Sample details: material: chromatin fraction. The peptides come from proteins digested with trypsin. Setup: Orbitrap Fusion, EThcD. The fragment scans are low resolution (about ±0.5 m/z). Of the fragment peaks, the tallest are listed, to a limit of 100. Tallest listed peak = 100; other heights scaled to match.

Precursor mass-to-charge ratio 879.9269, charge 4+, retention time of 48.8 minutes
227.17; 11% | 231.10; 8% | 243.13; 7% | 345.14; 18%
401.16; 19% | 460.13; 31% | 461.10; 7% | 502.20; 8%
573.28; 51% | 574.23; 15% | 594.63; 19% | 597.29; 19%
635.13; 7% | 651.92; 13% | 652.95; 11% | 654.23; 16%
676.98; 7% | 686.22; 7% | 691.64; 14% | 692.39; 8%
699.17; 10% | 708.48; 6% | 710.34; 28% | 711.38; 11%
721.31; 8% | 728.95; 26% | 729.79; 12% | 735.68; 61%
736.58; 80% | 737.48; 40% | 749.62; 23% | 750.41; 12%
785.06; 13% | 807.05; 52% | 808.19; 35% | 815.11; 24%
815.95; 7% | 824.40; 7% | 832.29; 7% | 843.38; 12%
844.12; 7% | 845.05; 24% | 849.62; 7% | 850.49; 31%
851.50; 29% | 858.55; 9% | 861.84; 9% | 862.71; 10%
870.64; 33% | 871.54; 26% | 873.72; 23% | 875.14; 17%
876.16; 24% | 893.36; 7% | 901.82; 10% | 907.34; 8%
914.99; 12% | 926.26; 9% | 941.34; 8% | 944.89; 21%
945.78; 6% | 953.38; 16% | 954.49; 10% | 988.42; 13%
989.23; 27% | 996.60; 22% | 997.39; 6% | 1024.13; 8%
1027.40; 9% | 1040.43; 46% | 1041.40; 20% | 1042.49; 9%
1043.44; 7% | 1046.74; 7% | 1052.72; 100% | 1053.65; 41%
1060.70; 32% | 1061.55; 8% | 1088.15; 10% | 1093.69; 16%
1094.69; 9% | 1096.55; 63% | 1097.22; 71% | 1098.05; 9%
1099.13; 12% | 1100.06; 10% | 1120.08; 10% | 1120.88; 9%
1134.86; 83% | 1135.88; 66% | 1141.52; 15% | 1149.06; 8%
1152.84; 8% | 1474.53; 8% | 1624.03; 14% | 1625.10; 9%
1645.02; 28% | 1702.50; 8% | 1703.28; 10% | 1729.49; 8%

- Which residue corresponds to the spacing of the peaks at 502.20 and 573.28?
  The residue mass of alanine (A) is 71.04, which matches the gap of 71.08.

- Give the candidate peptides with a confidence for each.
  VNNDHINESTVSSQYLSDDNELSLRPATERI
Estimated confidence: 0.99

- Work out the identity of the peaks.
  y6 = 686.22, y15++ = 858.55, y16++ = 914.99, y17++ = 996.60, y18++ = 1060.70, y19+++ = 736.58, z3 = 401.16, z4 = 502.20, z5 = 573.28, z14++ = 807.05, z15++ = 850.49, z17++ = 988.42, z18++ = 1052.72, b15++ = 845.05, b17++ = 944.89, c2 = 231.10, c3 = 345.14, c4 = 460.13, c5 = 597.29, c6 = 710.34, c8 = 953.38, c9 = 1040.43, c10 = 1141.52, c30+++ or z30+++ = 1134.86

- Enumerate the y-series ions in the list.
  y6, y15, y16, y17, y18 and y19.

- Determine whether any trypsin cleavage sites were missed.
  Number missed: 1, directly after R30.

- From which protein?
  Transposon Ty2-LR2 Gag polyprotein (TY2A-LR2, P0C2J6), residues 408 to 438 (not unique: other genes encoding it, 8).